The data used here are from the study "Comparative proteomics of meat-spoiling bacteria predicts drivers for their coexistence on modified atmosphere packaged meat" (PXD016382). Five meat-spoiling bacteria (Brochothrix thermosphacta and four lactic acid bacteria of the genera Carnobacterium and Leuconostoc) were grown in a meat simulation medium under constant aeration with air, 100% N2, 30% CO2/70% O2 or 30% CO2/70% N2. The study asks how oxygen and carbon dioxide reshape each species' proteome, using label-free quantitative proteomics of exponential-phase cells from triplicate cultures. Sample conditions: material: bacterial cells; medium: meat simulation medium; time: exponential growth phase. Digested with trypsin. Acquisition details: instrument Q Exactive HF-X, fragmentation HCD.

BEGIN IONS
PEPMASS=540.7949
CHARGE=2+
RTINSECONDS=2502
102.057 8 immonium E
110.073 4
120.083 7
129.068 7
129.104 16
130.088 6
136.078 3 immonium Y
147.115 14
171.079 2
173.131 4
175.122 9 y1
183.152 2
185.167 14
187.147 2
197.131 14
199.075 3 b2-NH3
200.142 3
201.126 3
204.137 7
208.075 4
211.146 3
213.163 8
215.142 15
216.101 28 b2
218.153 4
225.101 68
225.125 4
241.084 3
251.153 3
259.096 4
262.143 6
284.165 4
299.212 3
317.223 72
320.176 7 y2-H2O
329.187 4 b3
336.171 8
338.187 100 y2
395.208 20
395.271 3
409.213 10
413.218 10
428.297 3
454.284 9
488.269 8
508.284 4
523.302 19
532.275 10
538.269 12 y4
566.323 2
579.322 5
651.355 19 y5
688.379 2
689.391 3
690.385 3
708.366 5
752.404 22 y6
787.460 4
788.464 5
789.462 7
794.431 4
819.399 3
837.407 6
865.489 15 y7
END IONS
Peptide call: TNLTLAEYR, probability 0.99
PTMs: none
Elemental formula: C47H77N13O16
Error: +13.1 ppm
Bond coverage: 6 of 8
Source protein: HD domain-containing protein (CKN69_10995, A0A5F0MS25)
Protein positions: 160-168
Organism: Carnobacterium divergens